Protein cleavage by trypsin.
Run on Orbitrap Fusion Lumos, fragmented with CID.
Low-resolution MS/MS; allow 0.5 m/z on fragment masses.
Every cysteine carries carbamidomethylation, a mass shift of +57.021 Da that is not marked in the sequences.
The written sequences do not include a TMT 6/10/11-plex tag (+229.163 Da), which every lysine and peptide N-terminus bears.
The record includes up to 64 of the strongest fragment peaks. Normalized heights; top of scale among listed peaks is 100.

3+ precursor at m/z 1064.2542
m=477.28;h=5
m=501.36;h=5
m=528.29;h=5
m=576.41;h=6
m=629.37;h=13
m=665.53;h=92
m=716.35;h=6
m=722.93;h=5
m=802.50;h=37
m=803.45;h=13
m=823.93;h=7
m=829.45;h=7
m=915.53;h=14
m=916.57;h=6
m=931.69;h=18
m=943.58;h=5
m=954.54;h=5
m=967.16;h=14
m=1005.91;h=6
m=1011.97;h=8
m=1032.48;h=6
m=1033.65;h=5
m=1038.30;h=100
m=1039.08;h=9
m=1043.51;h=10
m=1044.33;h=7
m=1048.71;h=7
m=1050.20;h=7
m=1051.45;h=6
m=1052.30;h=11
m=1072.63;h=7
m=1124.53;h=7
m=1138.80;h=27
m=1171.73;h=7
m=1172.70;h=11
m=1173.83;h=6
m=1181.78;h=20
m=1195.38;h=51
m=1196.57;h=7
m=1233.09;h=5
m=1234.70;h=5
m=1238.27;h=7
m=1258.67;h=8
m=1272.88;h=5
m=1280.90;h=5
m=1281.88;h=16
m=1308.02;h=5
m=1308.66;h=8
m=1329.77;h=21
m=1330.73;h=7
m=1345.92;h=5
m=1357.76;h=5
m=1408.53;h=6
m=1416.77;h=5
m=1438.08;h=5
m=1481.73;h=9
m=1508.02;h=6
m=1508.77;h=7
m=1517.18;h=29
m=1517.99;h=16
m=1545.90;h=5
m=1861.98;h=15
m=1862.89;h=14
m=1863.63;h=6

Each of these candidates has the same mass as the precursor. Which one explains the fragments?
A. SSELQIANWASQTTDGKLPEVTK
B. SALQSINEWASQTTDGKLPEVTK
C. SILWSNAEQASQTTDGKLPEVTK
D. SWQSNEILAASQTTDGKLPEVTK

B = SALQSINEWASQTTDGKLPEVTK. b and y ion matches: 22 for A, 32 for B, 21 for C and 22 for D.

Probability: 99%
Explained peaks: [(477.28, "y2"), (501.36, "b3"), (576.41, "y3"), (629.37, "b4"), (665.53, "y8++ or b10++"), (716.35, "b5"), (722.93, "y9++"), (802.50, "y5"), (803.45, "y5 isotope"), (829.45, "b6"), (915.53, "y6"), (916.57, "y6 isotope"), (931.69, "y13++ or b15++"), (943.58, "b7"), (967.16, "y14++"), (1072.63, "b8"), (1124.53, "y16++"), (1138.80, "b17++"), (1172.70, "y17-H2O++"), (1181.78, "y17++"), (1195.38, "b18++"), (1234.70, "b19-H2O++"), (1238.27, "y18++"), (1258.67, "b9"), (1272.88, "y7"), (1281.88, "y19++"), (1329.77, "y8 or b10"), (1345.92, "y20++"), (1357.76, "b21++"), (1408.53, "b22++"), (1416.77, "b11"), (1438.08, "y22++"), (1545.90, "y10"), (1861.98, "y13 or b15")]